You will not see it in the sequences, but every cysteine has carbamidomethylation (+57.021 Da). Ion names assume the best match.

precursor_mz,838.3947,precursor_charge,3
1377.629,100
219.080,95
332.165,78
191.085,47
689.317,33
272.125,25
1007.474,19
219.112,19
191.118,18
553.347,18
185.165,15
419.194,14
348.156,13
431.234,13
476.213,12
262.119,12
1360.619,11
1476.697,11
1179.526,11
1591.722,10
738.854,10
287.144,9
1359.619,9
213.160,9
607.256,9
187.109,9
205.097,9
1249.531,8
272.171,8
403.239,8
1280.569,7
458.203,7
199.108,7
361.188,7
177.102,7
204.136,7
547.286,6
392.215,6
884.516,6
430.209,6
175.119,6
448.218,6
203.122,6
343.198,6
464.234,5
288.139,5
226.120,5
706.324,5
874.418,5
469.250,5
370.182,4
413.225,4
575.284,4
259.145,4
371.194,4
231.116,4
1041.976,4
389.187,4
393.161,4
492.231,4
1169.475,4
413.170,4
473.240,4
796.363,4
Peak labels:
- 177.102: int GF-CO
- 185.165: int LV-CO
- 187.109: y2-NH3
- 191.085: a2
- 199.108: int PT
- 203.122: int VM-CO
- 204.136: y2
- 205.097: int GF
- 213.160: int LV
- 219.080: b2
- 231.116: int VM
- 262.119: int GFG
- 272.125: int GVD
- 288.139: int VMG
- 332.165: b3
- 361.188: int GFGV
- 371.194: int GVDV
- 392.215: y4
- 393.161: int MGFG
- 403.239: a4
- 413.225: b4-H2O
- 419.194: int FGVD
- 431.234: b4
- 689.317: y13++
- 738.854: y14++
- 796.363: y15++
- 874.418: y17++
- 1007.474: y9
- 1041.976: y20++
- 1179.526: y11
- 1280.569: y12
- 1359.619: y13-H2O
- 1360.619: y13-H2O M+1
- 1377.629: y13
- 1476.697: y14
- 1591.722: y15
Ranking:
#1 SMLVMGFGVDVPTGDTNERDSTGK [99%]
Modified residues: none
Backbone bonds with an ion: 12 of 23
Source protein: Transporter (NITMOv2_1616, A0A0K2GAS0)
Precursor neutral mass: 2512.162 Da
Order not fixed by the main ion series: S1-M2, M5-F7, G8-V9, G14-D15, T16-D20, S21-T22, G23-K24

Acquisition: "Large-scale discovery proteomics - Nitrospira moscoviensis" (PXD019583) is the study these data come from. The sample under study is from Nitrospira moscoviensis. Recorded for this sample: strain: M-1; genome: NZ_CP011801.1; material: cells; medium: NOB mineral salts medium with nitrite; setting: membrane bioreactor, steady state; extract: membrane protein fraction (DDM solubilised). The sample was digested using trypsin. Data acquired on Q Exactive.